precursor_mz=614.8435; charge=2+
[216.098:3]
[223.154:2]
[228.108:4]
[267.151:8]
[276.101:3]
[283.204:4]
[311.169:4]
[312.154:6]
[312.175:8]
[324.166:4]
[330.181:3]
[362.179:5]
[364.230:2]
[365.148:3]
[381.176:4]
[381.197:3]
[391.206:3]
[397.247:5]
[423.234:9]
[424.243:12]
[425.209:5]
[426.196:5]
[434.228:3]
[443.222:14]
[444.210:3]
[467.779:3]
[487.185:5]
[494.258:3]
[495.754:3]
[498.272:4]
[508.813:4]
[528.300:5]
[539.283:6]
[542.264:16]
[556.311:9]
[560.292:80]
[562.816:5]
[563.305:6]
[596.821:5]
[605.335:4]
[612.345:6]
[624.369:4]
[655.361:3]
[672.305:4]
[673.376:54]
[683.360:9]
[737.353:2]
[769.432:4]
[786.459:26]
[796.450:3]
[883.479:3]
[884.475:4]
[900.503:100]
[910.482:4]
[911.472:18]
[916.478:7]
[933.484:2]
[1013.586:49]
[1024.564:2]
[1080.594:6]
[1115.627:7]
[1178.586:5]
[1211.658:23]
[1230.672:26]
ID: NTINLIHTFR
Chance of being right: 99%
Modifications: none; Precursor error: +0.0 ppm; Intensity explained: 58%; Bonds covered: 6 of 9; Organism: Mus musculus; Neutral mass: 1227.672 Da; Specificity: one end was not made by the enzyme
Matched peaks:
[216.098:3] "b2"
[223.154:2] "none"
[228.108:4] "none"
[267.151:8] "none"
[276.101:3] "none"
[283.204:4] "none"
[311.169:4] "b3-H2O"
[312.154:6] "b3-NH3"
[312.175:8] "none"
[324.166:4] "none"
[330.181:3] "none"
[362.179:5] "none"
[364.230:2] "none"
[365.148:3] "none"
[381.176:4] "none"
[381.197:3] "none"
[391.206:3] "none"
[397.247:5] "none"
[423.234:9] "y3"
[424.243:12] "none"
[425.209:5] "b4-H2O"
[426.196:5] "b4-NH3"
[434.228:3] "none"
[443.222:14] "b4"
[444.210:3] "none"
[467.779:3] "none"
[487.185:5] "none"
[494.258:3] "none"
[495.754:3] "none"
[498.272:4] "none"
[508.813:4] "none"
[528.300:5] "none"
[539.283:6] "b5-NH3"
[542.264:16] "none"
[556.311:9] "b5"
[560.292:80] "y4"
[562.816:5] "none"
[563.305:6] "none"
[596.821:5] "none"
[605.335:4] "none"
[612.345:6] "none"
[624.369:4] "none"
[655.361:3] "y5-H2O"
[672.305:4] "none"
[673.376:54] "y5"
[683.360:9] "none"
[737.353:2] "none"
[769.432:4] "y6-NH3"
[786.459:26] "y6"
[796.450:3] "none"
[883.479:3] "y7-NH3"
[884.475:4] "none"
[900.503:100] "y7"
[910.482:4] "none"
[911.472:18] "none"
[916.478:7] "none"
[933.484:2] "none"
[1013.586:49] "y8"
[1024.564:2] "none"
[1080.594:6] "none"
[1115.627:7] "none"
[1178.586:5] "none"
[1211.658:23] "none"
[1230.672:26] "none"

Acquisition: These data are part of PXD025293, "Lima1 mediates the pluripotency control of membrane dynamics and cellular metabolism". The sample material stems from Mus musculus. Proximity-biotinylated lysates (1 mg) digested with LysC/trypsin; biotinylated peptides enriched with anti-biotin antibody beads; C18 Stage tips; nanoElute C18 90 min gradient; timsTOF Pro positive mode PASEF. Peptides were produced with trypsin as the protease. These spectra were measured on timsTOF Pro. Charge deconvolution was applied to those fragments whose charge was readable.